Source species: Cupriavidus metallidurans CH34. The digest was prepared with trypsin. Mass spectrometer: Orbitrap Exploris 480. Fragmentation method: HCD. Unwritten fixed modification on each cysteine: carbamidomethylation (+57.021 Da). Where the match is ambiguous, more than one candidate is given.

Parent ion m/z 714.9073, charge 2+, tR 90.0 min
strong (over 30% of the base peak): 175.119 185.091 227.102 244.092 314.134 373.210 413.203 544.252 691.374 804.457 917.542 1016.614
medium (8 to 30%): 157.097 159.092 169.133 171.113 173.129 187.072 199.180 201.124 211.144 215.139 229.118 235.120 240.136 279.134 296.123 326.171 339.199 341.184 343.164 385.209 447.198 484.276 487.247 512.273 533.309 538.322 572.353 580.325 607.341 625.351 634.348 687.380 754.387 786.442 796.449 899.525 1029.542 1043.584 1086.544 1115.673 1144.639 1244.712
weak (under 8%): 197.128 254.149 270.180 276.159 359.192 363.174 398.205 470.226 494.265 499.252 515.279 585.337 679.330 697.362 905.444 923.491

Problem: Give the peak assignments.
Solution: 175.119: y1 +R | 533.309: y5 | 634.348: y6 +T | 691.374: y7 +G | 804.457: y8 +L | 917.542: y9 +L | 1016.614: y10 +V | 1115.673: y11 +V | 1244.712: y12 +E | 185.091: b2 +SP | 314.134: b3 +E | 413.203: b4 +V | 512.273: b5 +V | 625.351: b6 +L | 786.442: y8-H2O | 899.525: y9-H2O | 296.123: b3-H2O | 494.265: b5-H2O | 607.341: b6-H2O | 157.097: a2 | 385.209: a4 | 484.276: a5 | 171.113: internal LG | 197.128: internal TL-H2O | 201.124: internal EV-CO | 215.139: internal TL | 227.102: internal PE | 229.118: internal EV | 326.171: internal PEV | 359.192: internal GSTL | 538.322: internal PEVVL

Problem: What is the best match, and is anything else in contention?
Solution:
  SPEVVLLGTGSTLR (99%)

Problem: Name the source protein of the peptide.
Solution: Xcc1710-like domain-containing protein (Rmet_1968, Q1LLX9), residues 64 to 77.

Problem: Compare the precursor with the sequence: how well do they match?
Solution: By calculation the m/z is 714.9065, which means an error of +1.2 ppm.